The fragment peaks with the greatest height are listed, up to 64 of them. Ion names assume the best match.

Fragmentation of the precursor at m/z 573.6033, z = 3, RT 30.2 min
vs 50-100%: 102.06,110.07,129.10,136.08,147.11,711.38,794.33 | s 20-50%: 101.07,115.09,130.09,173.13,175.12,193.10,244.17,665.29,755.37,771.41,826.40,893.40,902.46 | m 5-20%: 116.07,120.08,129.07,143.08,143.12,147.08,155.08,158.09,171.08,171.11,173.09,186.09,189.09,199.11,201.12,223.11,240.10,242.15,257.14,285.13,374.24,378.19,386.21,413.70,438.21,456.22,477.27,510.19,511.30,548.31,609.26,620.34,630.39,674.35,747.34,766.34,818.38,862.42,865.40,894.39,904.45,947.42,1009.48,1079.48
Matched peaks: y1+ at 147.11; y4+ at 374.24; y5+ at 511.30; y7+ at 755.37; y7++ at 378.19; y8+ at 826.40; y8++ at 413.70; b5+ at 665.29; b6+ at 794.33; b7+ at 893.40; y1-H2O+ at 129.10; y1-NH3+ at 130.09; a2+ at 223.11; a6+ at 766.34; a7+ at 865.40; E immonium at 102.06; H immonium at 110.07; Y immonium at 136.08
Potential peptides:
#1 SYREEEVAN[+0.9840]EHGAVK (98%)
Mods: deamidation on N9 | Chemical formula: C72H111N21O28 | Explained intensity: 47% | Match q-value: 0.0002 | Source protein: Proteasome subunit alpha type-7-1 (Prosalpha4, P22769) | Taxon: Drosophila melanogaster | Precursor neutral mass: 1717.788 Da | Order not shown by the fragments: S1-E5, N9-E10, G12-V14

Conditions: The sample material stems from Drosophila melanogaster. Proteins were proteolysed with trypsin. The instrument in this experiment was Q Exactive; ions were fragmented by HCD.